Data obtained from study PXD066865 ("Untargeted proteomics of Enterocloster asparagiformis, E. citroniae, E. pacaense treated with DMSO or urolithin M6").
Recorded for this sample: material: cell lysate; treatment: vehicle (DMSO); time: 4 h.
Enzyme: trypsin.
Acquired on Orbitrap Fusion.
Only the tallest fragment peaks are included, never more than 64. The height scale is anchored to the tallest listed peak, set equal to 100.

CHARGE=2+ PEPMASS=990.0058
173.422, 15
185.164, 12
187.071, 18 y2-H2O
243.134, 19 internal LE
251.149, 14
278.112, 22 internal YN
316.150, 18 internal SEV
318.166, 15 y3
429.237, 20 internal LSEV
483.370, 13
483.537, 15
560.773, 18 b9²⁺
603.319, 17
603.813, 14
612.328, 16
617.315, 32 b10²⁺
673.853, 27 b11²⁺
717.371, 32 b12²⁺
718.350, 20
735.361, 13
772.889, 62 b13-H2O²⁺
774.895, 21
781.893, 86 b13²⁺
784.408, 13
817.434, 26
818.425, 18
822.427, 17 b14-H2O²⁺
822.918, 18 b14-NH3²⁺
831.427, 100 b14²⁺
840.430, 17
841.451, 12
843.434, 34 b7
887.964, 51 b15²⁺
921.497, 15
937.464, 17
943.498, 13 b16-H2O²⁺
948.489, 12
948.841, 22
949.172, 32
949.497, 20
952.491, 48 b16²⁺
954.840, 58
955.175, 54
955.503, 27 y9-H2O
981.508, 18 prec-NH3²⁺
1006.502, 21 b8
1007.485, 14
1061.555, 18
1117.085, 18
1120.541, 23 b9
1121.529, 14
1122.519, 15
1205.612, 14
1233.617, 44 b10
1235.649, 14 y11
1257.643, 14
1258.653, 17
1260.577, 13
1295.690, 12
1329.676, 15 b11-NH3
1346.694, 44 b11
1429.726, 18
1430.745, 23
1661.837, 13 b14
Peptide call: KSDREQVYNILSEVLEG (high, 99%)
Mods: none; Elemental formula: C85H139N23O31; Error: -1.9 ppm; Intensity explained: 56%; Protein's organism: Enterocloster hominis; Observed mass: 1977.997 Da; Order taken from the database: K1-Q6